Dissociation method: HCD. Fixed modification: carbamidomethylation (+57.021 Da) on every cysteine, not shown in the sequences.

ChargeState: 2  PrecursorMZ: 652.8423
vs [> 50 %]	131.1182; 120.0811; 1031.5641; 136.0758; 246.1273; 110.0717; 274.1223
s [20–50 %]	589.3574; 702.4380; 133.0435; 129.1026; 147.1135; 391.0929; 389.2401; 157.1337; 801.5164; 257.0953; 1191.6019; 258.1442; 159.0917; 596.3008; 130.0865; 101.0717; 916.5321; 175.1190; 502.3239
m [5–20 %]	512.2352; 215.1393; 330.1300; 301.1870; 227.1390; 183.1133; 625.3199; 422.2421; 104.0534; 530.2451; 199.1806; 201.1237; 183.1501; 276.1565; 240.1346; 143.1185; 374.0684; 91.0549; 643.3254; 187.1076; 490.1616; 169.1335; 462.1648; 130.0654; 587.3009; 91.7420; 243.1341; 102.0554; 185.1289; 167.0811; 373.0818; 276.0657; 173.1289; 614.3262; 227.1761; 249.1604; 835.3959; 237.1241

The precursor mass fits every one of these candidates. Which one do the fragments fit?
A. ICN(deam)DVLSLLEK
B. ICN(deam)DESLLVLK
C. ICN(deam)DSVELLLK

A. Count the b and y ions that match: 12 for A, 7 for B and 7 for C.

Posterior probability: 0.99
Marked peaks:
102.0554 → immonium E
129.1026 → y1-18
130.0865 → y1-17
133.0435 → immonium C(cam)
147.1135 → y1
246.1273 → a2
258.1442 → y2-18
274.1223 → b2
276.1565 → y2
330.1300 → internal N(deam)DV
389.2401 → y3
391.0929 → internal CN(deam)D
490.1616 → internal CN(deam)DV
502.3239 → y4
587.3009 → y10-18(2+)
589.3574 → y5
596.3008 → y10(2+)
702.4380 → y6
801.5164 → y7
916.5321 → y8
1031.5641 → y9
1191.6019 → y10